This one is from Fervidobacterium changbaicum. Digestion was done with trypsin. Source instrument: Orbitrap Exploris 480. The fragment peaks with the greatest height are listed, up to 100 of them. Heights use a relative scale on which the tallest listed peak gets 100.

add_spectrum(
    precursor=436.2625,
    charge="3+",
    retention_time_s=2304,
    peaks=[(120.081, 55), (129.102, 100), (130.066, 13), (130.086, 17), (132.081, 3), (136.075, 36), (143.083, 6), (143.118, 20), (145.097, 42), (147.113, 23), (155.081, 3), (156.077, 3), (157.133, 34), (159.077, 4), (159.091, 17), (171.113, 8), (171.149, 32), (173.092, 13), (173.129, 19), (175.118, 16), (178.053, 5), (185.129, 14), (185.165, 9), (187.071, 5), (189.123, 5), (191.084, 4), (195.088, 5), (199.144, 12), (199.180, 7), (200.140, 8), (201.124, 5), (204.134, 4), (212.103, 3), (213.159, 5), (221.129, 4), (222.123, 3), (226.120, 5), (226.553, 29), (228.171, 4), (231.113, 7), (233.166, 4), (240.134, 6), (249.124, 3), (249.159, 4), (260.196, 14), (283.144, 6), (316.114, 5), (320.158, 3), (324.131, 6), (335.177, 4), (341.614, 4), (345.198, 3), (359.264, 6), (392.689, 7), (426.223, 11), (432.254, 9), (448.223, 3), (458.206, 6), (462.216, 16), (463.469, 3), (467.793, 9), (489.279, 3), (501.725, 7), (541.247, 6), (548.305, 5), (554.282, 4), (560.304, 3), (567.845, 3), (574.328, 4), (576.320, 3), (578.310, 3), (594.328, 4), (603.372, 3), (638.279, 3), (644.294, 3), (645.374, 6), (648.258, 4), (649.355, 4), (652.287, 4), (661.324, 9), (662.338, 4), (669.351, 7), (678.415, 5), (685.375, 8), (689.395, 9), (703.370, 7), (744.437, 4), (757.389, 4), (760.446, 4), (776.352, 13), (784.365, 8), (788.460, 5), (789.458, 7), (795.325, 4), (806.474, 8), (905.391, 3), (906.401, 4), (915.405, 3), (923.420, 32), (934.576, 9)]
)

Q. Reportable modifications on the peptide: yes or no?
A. No, nothing to report.

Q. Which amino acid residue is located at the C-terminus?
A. Residue: lysine (K).

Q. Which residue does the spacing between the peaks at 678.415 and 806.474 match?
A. For a gap of 128.059, the match is glutamine (Q), with residue mass 128.059.

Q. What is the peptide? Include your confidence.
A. TASIKQGYVVLK - near certain, 99%

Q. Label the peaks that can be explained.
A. 129.102 (y(1)-H2O), 145.097 (a(2)), 136.075 (immonium Y), 147.113 (y(1)), 130.086 (y(1)-NH3), 260.196 (y(2)), 173.092 (b(2)), 467.793 (y(8)++), 934.576 (y(8)), 806.474 (y(7)), 669.351 (b(7)-NH3), 789.458 (y(7)-NH3), 359.264 (y(3)), 678.415 (y(6)), 335.177 (b(7)-NH3++), 155.081 (b(2)-H2O), 567.845 (y(10)++), 320.158 (internal GYV), 603.372 (y(11)++)
Apparently also in the isolation window: VVAIFDNDREK, charge 3, m/z 435.90; its peaks: 199.144 (b(2)), 432.254 (y(3)), 661.324 (y(5)), 776.352 (y(6)), 923.420 (y(7))